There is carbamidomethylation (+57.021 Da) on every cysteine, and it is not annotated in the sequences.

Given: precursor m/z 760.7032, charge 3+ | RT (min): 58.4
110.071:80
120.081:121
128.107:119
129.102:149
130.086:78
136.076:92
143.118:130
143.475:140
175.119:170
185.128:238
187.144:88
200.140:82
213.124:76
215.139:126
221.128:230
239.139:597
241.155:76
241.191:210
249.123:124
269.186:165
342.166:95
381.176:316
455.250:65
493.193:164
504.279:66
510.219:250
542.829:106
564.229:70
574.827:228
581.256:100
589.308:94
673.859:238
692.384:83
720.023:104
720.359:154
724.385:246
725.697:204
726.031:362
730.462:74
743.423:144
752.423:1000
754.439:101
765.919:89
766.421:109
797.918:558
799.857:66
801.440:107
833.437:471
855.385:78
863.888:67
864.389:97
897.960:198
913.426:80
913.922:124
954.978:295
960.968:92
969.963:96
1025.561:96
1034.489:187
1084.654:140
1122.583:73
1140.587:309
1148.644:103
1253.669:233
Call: [Acetyl]-AVELVQMDEDKLM[Oxidation]EAMIEK
Match confidence: 0.20
Lower-ranked matches: [Acetyl]-AVELVQM[Oxidation]DEDKLMEAMIEK [0.10]
The fragments leave the site open.
Precursor neutral mass: 2279.088 Da
Labelled peaks (first sequence):
a2	185.128
y17(2+)	1034.489
y6	720.359
y1-H2O	129.102
y15(2+)+i	913.922
y14(2+)+i	864.389
y16(2+)	969.963
b3	342.166
y16-H2O(2+)	960.968
y15(2+)	913.426
y1-NH3	130.086
y14-NH3(2+)	855.385
b2	213.124
y14(2+)	863.888
y13(2+)	799.857
b4	455.250

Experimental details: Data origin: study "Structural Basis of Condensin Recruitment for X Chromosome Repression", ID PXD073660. The material is from Caenorhabditis elegans. Recombinant proteins cross-linked with 0.5 mM BS3, cross-linked bands excised from SDS-PAGE, in-gel trypsin digest; Vanquish Neo with 50 cm µPAC Neo column, 60 min gradient; Orbitrap Ascend DDA, stepped HCD. Conditions of this sample: treatment: BS3 cross-linking; dose: 0.5 mM BS3; extract: in-gel trypsin digest of cross-linked bands. Proteolytic enzyme: trypsin. Measured on Orbitrap Ascend.